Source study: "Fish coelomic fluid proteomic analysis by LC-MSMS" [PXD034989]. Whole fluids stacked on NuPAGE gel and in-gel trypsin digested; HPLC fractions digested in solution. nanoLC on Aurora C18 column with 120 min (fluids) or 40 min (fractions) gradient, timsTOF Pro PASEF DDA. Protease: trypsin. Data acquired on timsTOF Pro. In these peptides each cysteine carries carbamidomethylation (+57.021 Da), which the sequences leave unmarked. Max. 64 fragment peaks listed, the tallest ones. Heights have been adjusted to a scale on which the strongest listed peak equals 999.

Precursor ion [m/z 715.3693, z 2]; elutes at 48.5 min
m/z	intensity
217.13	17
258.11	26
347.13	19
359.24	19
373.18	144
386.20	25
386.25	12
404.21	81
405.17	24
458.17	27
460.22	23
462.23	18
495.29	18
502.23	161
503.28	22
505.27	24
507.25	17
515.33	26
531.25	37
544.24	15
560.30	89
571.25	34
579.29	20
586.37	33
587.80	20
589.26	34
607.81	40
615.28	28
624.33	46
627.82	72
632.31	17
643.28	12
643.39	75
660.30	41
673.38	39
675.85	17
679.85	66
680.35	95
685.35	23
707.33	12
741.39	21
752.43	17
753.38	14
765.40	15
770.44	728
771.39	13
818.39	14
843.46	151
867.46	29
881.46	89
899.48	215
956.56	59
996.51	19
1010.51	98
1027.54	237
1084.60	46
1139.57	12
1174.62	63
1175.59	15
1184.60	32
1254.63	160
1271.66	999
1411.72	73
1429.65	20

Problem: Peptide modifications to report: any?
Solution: None.

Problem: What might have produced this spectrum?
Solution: ASPFQEPLGVQEK
Match confidence: high, 99%

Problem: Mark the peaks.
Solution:
258.11: int(QE)
373.18: int(PFQ)
386.20: y3-H2O
404.21: y3
405.17: int(FQE)
460.22: int(SPFQ)
495.29: int(PLGVQ)
502.23: int(PFQE)
503.28: y4
505.27: y9-H2O++
531.25: b5
560.30: y5
579.29: y10-NH3++
587.80: y10++
624.33: int(PLGVQE)
627.82: y11-NH3++
660.30: b6
673.38: y6
679.85: y12++
680.35: y12++ isotope
752.43: y7-H2O
770.44: y7
881.46: y8-H2O
899.48: y8
1010.51: y9-NH3
1027.54: y9
1254.63: y11-NH3
1271.66: y11
Likely also present: EAM[Oxidation]QLEAGAGVAIR, charge 2, m/z 716.37; its peaks: y3 359.24, y5 515.33, y6 586.37, b5 589.26, y7 643.39, y9 843.46, y11 1084.60